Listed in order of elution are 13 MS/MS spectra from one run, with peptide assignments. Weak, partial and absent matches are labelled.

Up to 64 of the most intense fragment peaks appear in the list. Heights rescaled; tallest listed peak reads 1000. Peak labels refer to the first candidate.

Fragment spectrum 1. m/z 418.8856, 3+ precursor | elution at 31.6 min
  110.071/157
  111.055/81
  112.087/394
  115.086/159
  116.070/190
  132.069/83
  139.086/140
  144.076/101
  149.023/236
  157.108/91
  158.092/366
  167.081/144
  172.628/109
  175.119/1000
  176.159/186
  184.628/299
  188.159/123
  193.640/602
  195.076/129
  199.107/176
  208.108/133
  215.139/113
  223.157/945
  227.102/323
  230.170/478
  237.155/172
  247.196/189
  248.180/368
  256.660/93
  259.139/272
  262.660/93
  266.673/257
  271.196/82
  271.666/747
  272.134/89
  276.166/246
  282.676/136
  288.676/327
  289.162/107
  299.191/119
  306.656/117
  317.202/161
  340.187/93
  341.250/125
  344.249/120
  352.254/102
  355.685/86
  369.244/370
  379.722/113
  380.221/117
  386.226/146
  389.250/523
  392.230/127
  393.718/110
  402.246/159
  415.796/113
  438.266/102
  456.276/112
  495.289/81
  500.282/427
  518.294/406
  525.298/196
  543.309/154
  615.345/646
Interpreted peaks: y1 175.12, b3-H3PO4 2+ 271.67, y5 615.35, b1 2+ 193.64, y3 389.25, intact tag 230.17, y4-H2O 500.28, y4 518.29, imm. R-NH3 112.09, y1-NH3 158.09, y2-NH3 259.14, y2 276.17, b2 2+ 237.16, parent-H3PO4 3+ 386.23, b2-NH3 456.28, int(PEL) 340.19, y1-H2O 157.11
Best match: (+229.16)-RSS(+79.97)PELTR
ID confidence: 98%
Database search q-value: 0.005 | Organism: Homo sapiens | Precursor neutral mass: 1253.635 Da | Stretches of unproven order: none

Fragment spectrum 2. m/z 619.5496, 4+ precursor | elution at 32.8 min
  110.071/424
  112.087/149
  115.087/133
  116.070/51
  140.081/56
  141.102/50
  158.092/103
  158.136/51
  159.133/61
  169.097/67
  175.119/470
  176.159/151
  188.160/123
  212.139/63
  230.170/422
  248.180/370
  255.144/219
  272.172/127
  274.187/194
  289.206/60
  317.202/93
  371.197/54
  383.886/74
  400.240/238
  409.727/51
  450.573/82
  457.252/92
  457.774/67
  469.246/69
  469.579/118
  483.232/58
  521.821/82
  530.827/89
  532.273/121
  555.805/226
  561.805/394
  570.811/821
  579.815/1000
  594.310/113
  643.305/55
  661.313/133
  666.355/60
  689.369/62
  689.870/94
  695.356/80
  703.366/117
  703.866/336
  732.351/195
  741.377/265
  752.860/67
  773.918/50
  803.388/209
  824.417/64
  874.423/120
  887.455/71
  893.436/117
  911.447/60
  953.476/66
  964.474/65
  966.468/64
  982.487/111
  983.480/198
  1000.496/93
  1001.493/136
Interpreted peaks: y1 175.12, imm. H 110.07, intact tag 230.17, b13-H3PO4 2+ iso1 703.87, y7 803.39, y6 732.35, y2 274.19, imm. R-NH3 112.09, y5 661.31, y4 532.27, y8 874.42, b13-H3PO4 2+ 703.37, y1-NH3 158.09, y9-H2O 953.48, y5-H2O 643.31
Best match: (+229.16)-RTGSRPSS(+79.97)HGGGGPAAAEEEVR via the M+1 peak
ID confidence: 30%
Lower-ranked matches: (+229.16)-RTGS(+79.97)RPSSHGGGGPAAAEEEVR via the M+1 peak, 25%; (+229.16)-RTGSRPS(+79.97)SHGGGGPAAAEEEVR via the M+1 peak, 20%; (+229.16)-RT(+79.97)GSRPSSHGGGGPAAAEEEVR via the M+1 peak, 10%
The fragments leave the site open.
Organism: Homo sapiens | Precursor neutral mass: 2474.169 Da (M+1 peak)

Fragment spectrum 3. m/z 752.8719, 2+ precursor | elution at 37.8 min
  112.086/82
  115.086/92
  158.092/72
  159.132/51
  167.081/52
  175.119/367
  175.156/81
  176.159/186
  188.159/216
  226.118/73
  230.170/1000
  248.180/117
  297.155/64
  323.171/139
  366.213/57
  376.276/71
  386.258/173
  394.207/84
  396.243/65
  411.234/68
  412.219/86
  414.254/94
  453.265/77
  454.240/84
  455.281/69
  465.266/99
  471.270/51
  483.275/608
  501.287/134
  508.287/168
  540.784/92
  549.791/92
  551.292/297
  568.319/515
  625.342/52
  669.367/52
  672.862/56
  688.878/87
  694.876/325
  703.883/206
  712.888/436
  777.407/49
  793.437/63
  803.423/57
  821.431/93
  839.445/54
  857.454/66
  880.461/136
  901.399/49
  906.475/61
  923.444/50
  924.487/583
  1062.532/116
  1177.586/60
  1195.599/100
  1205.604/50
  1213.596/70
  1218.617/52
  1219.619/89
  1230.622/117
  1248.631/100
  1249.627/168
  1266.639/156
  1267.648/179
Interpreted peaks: intact tag 230.17, b3-H3PO4 483.28, y9 924.49, y5 568.32, y1 175.12, y5-NH3 551.29, parent-H3PO4 2+ 703.88, a2 386.26, int(PPQ) 323.17, b2 414.25, y4-NH3 454.24, int(PPQA) 394.21, imm. R-NH3 112.09, y1-NH3 158.09, b2-H2O 396.24, int(PQA) 297.16, y9-H2O 906.48, b7-H3PO4 839.45, y6 669.37, y4 471.27
Best match: (+229.16)-PSS(+79.97)PGTTPPQAR
ID confidence: 95%
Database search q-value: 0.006 | Organism: Homo sapiens | Precursor neutral mass: 1503.729 Da | Stretches of unproven order: P1-S2, P4-T6, P9-A11

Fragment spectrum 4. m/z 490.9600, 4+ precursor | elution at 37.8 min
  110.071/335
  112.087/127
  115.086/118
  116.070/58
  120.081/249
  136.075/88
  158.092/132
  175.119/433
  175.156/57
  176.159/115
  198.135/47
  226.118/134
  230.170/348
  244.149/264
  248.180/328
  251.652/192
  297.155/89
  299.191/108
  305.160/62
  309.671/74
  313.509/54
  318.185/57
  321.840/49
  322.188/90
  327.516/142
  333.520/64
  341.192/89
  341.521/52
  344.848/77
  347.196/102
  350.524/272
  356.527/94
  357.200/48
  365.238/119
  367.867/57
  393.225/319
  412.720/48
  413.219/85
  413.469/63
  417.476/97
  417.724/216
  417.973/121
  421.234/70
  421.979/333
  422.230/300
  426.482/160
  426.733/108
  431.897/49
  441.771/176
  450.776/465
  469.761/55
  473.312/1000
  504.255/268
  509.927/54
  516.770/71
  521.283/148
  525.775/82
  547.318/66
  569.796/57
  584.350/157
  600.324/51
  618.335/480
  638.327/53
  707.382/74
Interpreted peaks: y5 618.34, y1 175.12, intact tag 230.17, imm. H 110.07, y3 393.23, y7-H3PO4 2+ 422.23, y4-NH3 504.26, imm. F 120.08, y4 521.28, y1-NH3 158.09, imm. R-NH3 112.09, y2 322.19, int(PQA) 297.16, imm. Y 136.08, y5 2+ 309.67, y2-NH3 305.16
Best match: (+229.16)-Y(+79.97)HS(+79.97)RSRS(+79.97)PQAFR
ID confidence: 40%
Lower-ranked matches: (+229.16)-Y(+79.97)HSRS(+79.97)RS(+79.97)PQAFR, 30%; (+229.16)-YHS(+79.97)RS(+79.97)RS(+79.97)PQAFR, 20%
The fragments leave the site open.
Organism: Homo sapiens | Precursor neutral mass: 1959.811 Da

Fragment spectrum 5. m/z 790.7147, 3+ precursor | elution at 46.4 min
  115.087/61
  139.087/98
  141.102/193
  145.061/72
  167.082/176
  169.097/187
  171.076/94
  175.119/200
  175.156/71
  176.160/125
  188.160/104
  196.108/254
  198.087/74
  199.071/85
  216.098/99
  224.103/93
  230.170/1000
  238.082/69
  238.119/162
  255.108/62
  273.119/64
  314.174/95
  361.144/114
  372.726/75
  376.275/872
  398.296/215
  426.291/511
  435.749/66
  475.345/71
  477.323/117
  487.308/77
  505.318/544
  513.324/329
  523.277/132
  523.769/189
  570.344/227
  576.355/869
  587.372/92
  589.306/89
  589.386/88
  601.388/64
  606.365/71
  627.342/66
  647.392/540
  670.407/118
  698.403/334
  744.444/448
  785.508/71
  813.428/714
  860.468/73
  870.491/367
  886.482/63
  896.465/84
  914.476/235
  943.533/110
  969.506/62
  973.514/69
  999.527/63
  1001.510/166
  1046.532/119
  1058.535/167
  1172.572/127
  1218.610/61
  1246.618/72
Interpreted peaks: intact tag 230.17, y1 376.28, y3 576.36, b6 813.43, y2 505.32, y4 647.39, b2 426.29, y5 744.44, y7-H3PO4 870.49, b5 698.40, b3 513.32, b7 914.48, b4 570.34, a2 398.30, int(PA-CO) 141.10, int(PA) 169.10, b9 1058.54, b8 1001.51, b10 1172.57, a5 670.41, int(NT) 216.10, b7-H2O 896.47, y2-H2O 487.31, y5 2+ 372.73, int(NT-H2O) 198.09, int(SG) 145.06, a8 973.51, y7-H3PO4 2+ 435.75, int(SGQ) 273.12, a7 886.48, y8-H3PO4 999.53, int(SGQ-H2O) 255.11
Best match: (+229.16)-PVSGQDTSGNTEGS(+79.97)PAAEK(+229.16)
ID confidence: 99%
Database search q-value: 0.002 | Organism: Homo sapiens | Precursor neutral mass: 2369.122 Da | Stretches of unproven order: P1-V2, T11-S14

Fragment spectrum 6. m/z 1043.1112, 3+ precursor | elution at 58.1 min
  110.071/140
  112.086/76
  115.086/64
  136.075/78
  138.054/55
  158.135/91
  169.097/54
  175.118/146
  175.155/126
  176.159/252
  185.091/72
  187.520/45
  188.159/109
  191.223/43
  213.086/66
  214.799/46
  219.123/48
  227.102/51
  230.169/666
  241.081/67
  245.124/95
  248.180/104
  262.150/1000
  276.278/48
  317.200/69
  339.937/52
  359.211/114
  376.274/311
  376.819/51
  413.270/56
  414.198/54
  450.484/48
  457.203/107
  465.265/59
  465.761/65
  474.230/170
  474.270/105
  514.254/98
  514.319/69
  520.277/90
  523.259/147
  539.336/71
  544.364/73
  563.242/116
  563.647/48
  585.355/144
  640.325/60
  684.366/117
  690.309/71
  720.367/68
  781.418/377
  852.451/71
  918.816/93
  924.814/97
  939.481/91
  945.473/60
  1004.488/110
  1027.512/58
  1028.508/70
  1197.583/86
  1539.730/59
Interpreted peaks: y2 262.15, intact tag 230.17, y7 781.42, y4 474.23, y1 175.12, y6 684.37, y4-NH3 457.20, y2-NH3 245.12, y9 939.48, int(PPIPD) 520.28, y12 1197.58, imm. R-NH3 112.09, y8 852.45, b1 317.20
Best match: (+229.16)-SRSRS(+79.97)PT(+79.97)PPS(+79.97)S(+79.97)AGLGSNSAPPIPDSR
ID confidence: 15%
Lower-ranked matches: (+229.16)-SRS(+79.97)RS(+79.97)PT(+79.97)PPSS(+79.97)AGLGSNSAPPIPDSR, 15%; (+229.16)-SRS(+79.97)RS(+79.97)PT(+79.97)PPS(+79.97)SAGLGSNSAPPIPDSR, 15%; (+229.16)-SRS(+79.97)RS(+79.97)PTPPS(+79.97)S(+79.97)AGLGSNSAPPIPDSR, 10%
The fragments leave the site open.
Precursor neutral mass: 3126.312 Da

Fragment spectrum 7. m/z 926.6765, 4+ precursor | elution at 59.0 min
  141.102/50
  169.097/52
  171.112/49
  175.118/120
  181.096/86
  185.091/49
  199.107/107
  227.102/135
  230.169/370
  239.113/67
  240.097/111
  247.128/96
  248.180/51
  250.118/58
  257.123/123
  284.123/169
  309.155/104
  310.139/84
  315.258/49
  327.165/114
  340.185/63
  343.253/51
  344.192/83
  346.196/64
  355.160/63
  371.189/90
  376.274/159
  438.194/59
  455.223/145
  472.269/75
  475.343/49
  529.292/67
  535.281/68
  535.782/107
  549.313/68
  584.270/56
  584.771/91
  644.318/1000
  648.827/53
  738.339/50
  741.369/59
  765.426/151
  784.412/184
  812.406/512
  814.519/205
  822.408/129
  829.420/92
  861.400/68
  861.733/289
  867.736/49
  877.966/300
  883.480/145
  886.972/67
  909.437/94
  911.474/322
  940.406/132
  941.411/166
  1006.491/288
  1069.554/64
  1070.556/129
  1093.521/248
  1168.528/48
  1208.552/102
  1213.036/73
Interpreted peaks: b5 644.32, b7 812.41, intact tag 230.17, b8 911.47, y9 1006.49, y10 1093.52, a7 784.41, int(DPA) 284.12, a8 883.48, y8 2+ 455.22, y7 822.41, y1 175.12, int(PTQ) 327.17, int(PTQ-H2O) 309.16, y11 1208.55, y8 909.44, b3 472.27, y4 549.31, b4 529.29, int(PEQ) 355.16, b6 741.37
Best match: (+229.16)-GGQGDPAVPTQQPADPS(+79.97)TPEQQN(+0.98)SPSGSEQFVR
ID confidence: 45%
Lower-ranked matches: (+229.16)-GGQGDPAVPTQQPADPST(+79.97)PEQQNSPSGSEQFVR via the M+1 peak, 20%; (+229.16)-GGQGDPAVPT(+79.97)QQPADPSTPEQQNSPSGSEQFVR via the M+1 peak, 10%; (+229.16)-GGQGDPAVPTQQPADPS(+79.97)TPEQQNSPSGSEQFVR via the M+1 peak, 10%
Organism: Homo sapiens | Precursor neutral mass: 3702.677 Da

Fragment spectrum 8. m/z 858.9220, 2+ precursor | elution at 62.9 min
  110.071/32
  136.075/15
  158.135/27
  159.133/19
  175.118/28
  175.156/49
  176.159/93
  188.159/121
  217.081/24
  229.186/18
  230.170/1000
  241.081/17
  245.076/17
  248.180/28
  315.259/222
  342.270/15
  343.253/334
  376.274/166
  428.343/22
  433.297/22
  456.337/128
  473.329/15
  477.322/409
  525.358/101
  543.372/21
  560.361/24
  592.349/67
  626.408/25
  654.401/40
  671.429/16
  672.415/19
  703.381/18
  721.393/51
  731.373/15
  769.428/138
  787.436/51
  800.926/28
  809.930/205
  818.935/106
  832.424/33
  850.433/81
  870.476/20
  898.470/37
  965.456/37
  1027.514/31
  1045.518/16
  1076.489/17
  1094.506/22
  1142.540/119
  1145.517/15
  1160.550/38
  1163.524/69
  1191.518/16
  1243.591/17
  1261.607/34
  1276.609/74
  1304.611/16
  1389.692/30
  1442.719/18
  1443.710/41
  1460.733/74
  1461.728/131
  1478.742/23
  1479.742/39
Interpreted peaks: intact tag 230.17, y2 477.32, b1 343.25, a1 315.26, parent-H3PO4 2+ 809.93, y1 376.27, b5-H3PO4 769.43, b2 456.34, b8-H3PO4 1142.54, b3-H3PO4 525.36, y5 850.43, y9-H3PO4 1276.61, y8-H3PO4 1163.52, y3 592.35, y4 721.39, b4-H3PO4 654.40, y6 965.46, b6-H3PO4 898.47, y5-H2O 832.42, b7-H3PO4 1027.51, int(DT) 217.08, y7 1094.51, a2 428.34, y4-H2O 703.38, int(ED) 245.08, b9-H3PO4 1243.59, y7-H2O 1076.49
Best match: (+229.16)-LLS(+79.97)EDEEDTK(+229.16)
ID confidence: 99%
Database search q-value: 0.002 | Precursor neutral mass: 1715.829 Da | Stretches of unproven order: none

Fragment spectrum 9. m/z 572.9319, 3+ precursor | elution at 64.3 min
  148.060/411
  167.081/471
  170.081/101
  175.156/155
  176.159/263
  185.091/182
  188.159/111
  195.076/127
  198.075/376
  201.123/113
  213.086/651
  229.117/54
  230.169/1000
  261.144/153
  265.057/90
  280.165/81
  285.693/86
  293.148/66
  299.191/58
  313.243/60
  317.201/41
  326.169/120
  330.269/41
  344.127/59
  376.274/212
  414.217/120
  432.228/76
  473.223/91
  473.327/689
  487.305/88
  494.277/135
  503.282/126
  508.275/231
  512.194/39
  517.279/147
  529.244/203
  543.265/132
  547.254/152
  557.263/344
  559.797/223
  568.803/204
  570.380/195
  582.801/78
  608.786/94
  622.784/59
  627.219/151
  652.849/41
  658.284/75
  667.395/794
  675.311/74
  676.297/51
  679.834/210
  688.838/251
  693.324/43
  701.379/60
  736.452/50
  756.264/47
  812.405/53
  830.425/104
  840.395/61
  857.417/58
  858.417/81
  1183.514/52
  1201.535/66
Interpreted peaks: intact tag 230.17, y1 148.06, b5 2+ 557.26, b5-H3PO4 2+ 508.28, b8-H3PO4 2+ 679.83, b3-H3PO4 529.24, y2 261.14, b3 627.22, b2-H3PO4 414.22, y4 473.22, b4-H3PO4 658.28, b6 2+ 622.78, b4 756.26, b2 512.19
Best match: (+229.16)-S(+79.97)DDEK(+229.16)MPDLE
ID confidence: 99%
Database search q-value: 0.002 | Organism: Homo sapiens | Precursor neutral mass: 1715.774 Da | Stretches of unproven order: S1-D2, P7-D8

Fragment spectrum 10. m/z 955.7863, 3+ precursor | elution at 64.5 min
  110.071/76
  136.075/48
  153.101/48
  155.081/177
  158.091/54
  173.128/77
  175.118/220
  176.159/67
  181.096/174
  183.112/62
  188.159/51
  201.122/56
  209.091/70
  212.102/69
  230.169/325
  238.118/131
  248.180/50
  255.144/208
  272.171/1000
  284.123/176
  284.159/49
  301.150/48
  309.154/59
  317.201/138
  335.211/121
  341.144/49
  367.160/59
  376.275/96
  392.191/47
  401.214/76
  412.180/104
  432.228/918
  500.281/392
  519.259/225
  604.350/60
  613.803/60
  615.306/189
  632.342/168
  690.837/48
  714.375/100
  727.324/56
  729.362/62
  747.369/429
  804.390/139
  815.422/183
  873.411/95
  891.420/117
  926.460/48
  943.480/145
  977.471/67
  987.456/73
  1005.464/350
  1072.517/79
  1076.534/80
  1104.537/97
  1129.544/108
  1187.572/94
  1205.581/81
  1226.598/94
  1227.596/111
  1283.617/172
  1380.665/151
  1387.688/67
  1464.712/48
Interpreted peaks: y2 272.17, b2 432.23, b5 747.37, y4 500.28, b8 1005.46, intact tag 230.17, b3 519.26, y1 175.12, y2-NH3 255.14, y5 615.31, y7 815.42, int(PG) 155.08, int(PGE) 284.12, y12 1283.62, b4 632.34, y13 1380.67, y8 943.48, b6 804.39, b1 317.20, b7 891.42, y11 iso1 1227.60, y10 1129.54, int(PGEQ) 412.18, y6 714.38, b9 1104.54, b7-H2O 873.41, y11 1226.60, b10-H3PO4 1187.57, a9 1076.53, y9 1072.52, int(SI-CO) 173.13, y3 401.21, b8-H2O 987.46, int(GPG) 212.10, a8 977.47, b12-H3PO4 1387.69, int(SI-H2O) 183.11, b5-H2O 729.36, a4 604.35, y11 2+ 613.80, int(PGPG) 309.15, int(SI) 201.12, y1-NH3 158.09, int(GPGE) 341.14, int(SNV) 301.15, y13 2+ 690.84, y8-NH3 926.46
Best match: (+229.16)-SN(+0.98)SIDGSNVT(+79.97)VTPGPGEQTVDVEPR
ID confidence: 90%
Organism: Homo sapiens | Precursor neutral mass: 2864.337 Da | Stretches of unproven order: T10-T12

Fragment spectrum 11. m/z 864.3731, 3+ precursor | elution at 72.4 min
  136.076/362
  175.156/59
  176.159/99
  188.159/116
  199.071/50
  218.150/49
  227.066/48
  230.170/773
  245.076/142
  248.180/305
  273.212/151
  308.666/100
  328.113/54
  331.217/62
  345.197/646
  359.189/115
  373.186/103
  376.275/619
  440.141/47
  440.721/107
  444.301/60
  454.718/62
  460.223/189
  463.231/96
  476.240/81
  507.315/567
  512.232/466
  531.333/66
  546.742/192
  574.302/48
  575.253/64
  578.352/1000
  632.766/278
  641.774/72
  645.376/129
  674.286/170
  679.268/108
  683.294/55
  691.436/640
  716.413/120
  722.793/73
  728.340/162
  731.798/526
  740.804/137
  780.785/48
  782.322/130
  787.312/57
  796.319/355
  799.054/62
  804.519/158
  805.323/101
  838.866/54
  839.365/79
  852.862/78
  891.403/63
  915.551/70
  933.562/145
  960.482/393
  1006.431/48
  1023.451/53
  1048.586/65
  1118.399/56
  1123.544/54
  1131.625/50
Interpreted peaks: y3 578.35, intact tag 230.17, b1 345.20, y4 691.44, y1 376.28, y2 507.32, imm. Y 136.08, b2 460.22, b4-NH3 728.34, y5 804.52, y6 933.56, int(DE) 245.08, b4 2+ 373.19, b3 2+ 308.67, y6-H2O 915.55, y7 1048.59, y8-H3PO4 1131.63, int(DE-H2O) 227.07, b11-H3PO4 2+ 780.79
Best match: (+229.16)-N(+0.98)DREY(+79.97)DSGDT(+79.97)DEIIAMK(+229.16)
ID confidence: 90%
Organism: Homo sapiens | Precursor neutral mass: 2590.097 Da | Stretches of unproven order: Y5-T10

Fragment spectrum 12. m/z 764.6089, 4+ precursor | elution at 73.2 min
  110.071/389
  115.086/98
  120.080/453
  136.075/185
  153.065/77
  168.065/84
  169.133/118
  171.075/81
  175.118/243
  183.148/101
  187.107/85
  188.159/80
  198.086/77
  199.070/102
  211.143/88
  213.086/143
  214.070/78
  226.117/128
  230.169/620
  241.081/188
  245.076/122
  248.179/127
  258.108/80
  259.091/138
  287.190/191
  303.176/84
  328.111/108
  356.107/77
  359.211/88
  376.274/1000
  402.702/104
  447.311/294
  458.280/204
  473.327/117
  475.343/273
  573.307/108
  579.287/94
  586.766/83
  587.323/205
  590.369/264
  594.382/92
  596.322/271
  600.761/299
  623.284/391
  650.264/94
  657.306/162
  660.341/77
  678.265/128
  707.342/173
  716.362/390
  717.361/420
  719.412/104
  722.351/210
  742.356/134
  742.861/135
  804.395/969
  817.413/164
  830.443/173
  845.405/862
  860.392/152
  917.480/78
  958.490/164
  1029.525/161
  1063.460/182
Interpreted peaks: y6 804.40, b5 845.41, intact tag 230.17, imm. F 120.08, b4 716.36, y1 175.12, b3 587.32, b2 458.28, y5 707.34, a5 817.41, b6 958.49, b7 1029.53, y6 2+ 402.70, y4 579.29, b1 359.21, y2 303.18, y7 917.48
Best match: (+229.16)-EVEEELAT(+79.97)SGGQSPTGEQIPQFQ(+0.98)QR
ID confidence: 75%
Lower-ranked matches: (+229.16)-EVEEELAT(+79.97)SGGQSPTGEQIPQFQQ(+0.98)R, 10%
Organism: Homo sapiens | Precursor neutral mass: 3054.406 Da

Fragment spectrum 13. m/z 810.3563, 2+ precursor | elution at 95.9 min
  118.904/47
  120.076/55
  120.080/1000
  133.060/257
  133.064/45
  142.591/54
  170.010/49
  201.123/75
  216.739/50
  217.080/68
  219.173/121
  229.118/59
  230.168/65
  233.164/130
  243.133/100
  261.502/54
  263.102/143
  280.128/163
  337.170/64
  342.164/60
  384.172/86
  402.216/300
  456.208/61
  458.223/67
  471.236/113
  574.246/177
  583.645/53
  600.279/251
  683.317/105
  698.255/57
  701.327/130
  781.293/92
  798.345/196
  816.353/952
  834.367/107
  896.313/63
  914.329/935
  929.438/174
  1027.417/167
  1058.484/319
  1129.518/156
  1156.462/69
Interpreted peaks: imm. F 120.08, b6-H3PO4 816.35, b6 914.33, b8-H3PO4 1058.48, b2 402.22, y1 133.06, b4-H3PO4 600.28, b7-H3PO4 929.44, b7 1027.42, y2 280.13, b9-H3PO4 1129.52, y2-NH3 263.10, b5-H3PO4 701.33, b3-H3PO4 471.24, int(LE) 243.13, b5-H2O 781.29, int(DL-CO) 201.12, b8 1156.46, int(TD) 217.08, intact tag 230.17, b6-H2O 896.31, int(DL) 229.12, b4 698.26
Best match: (+229.16)-GDS(+79.97)ETDLEALFN
ID confidence: 99%
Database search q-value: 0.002 | Organism: Homo sapiens | Precursor neutral mass: 1618.698 Da | Stretches of unproven order: G1-D2, S3-E4, T5-D6, A9-L10

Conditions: Material from Homo sapiens was analysed. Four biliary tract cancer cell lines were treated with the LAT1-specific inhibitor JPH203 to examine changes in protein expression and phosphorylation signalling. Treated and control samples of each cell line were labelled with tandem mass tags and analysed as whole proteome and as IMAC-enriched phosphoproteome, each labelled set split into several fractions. Conditions of this sample: strain: KKU-213; material: biliary tract cancer cells; extract: IMAC phosphopeptide enrichment. Protease for the digest: trypsin. Instrument used: Q Exactive.